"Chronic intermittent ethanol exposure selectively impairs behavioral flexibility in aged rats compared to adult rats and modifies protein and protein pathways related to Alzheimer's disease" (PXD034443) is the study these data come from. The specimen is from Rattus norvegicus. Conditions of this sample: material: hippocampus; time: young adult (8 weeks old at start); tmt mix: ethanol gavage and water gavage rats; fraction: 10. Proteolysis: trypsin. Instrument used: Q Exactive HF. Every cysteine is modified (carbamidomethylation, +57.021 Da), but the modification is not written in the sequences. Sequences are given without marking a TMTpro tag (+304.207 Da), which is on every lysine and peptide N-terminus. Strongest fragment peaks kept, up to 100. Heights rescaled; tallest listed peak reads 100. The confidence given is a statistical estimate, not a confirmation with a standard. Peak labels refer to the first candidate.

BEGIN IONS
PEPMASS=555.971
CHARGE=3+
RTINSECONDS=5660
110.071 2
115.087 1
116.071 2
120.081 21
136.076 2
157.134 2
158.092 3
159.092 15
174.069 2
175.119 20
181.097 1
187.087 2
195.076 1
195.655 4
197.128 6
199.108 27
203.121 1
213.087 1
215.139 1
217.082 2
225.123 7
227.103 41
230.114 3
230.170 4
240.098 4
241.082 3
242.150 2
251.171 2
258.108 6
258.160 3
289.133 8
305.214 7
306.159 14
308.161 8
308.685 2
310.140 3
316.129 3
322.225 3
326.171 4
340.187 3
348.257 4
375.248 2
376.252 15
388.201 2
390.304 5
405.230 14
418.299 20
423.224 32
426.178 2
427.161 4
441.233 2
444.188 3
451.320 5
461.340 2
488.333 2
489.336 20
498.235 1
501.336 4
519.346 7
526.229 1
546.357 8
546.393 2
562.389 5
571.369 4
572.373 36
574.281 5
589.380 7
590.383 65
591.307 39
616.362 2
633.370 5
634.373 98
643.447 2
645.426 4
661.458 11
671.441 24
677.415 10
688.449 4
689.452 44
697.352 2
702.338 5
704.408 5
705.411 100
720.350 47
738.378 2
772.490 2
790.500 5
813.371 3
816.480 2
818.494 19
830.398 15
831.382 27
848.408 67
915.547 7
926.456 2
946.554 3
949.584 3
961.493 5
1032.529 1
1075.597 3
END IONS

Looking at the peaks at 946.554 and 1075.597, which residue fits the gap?
The step is 129.043; glutamate (E) has residue mass 129.043 and matches it.

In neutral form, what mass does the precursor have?
Using (m/z − 1.00728) × 3, the mass is 1664.891 Da.

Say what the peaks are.
  158.092 y1-NH3
  159.092 immonium W
  175.119 y1
  217.082 int. TD
  230.114 int. QE-CO
  240.098 int. QE-H2O
  242.150 int. IQ
  258.108 int. QE
  289.133 y2-NH3
  305.214 cleaved tag
  306.159 y2
  316.129 int. EW
  388.201 y3-NH3
  390.304 a1
  405.230 y3
  418.299 b1
  426.178 int. QEW-H2O
  444.188 int. QEW
  501.336 b2-H2O
  519.346 b2
  574.281 y9++
  591.307 y4
  616.362 b3-H2O
  634.373 b3
  677.415 a4
  702.338 y5-H2O
  705.411 b4
  720.350 y5
  790.500 a5
  818.494 b5
  830.398 y6-H2O
  831.382 y6-NH3
  848.408 y6
  946.554 b6
  961.493 y7
  1032.529 y8
  1075.597 b7

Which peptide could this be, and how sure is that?
ITDAIQEWVMR, 99%

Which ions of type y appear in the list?
y1, y2, y3, y4, y5, y6, y7, y8 and y9.